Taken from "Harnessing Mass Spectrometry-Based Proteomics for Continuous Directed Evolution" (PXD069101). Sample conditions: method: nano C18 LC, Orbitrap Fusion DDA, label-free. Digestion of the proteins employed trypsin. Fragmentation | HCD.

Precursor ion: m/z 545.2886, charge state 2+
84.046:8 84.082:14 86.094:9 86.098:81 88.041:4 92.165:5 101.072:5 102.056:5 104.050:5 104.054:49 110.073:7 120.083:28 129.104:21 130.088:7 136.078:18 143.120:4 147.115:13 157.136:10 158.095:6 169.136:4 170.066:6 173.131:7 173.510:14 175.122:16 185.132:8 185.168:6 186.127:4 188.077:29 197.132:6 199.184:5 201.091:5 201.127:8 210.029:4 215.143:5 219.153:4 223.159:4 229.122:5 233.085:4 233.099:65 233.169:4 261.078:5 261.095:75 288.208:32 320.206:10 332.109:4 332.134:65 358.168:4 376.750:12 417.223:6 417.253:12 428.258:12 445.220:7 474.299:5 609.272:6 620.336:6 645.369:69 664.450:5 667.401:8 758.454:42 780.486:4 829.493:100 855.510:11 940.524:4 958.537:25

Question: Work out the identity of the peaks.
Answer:
84.046 → imm(E-18)
86.098 → imm(L/I)
102.056 → imm(E)
104.054 → imm(M)
157.136 → AL-28 internal
158.095 → y1-17
175.122 → y1
185.132 → AL internal
201.091 → EA internal
201.127 → VE-28 internal
229.122 → VE internal
233.099 → a2
261.095 → b2
288.208 → y2
332.134 → b3
358.168 → VEE internal
417.223 → a4
417.253 → y3
445.220 → b4
645.369 → y5
758.454 → y6
829.493 → y7
940.524 → y8-18
958.537 → y8

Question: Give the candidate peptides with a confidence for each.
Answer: {"MEALVEEIR": 0.99}

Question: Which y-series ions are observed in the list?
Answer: y1, y2, y3, y5, y6, y7 and y8.

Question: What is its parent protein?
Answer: Benzil reductase ((S)-benzoin forming) IRC24 (IRC24, P40580), residues 66 to 74.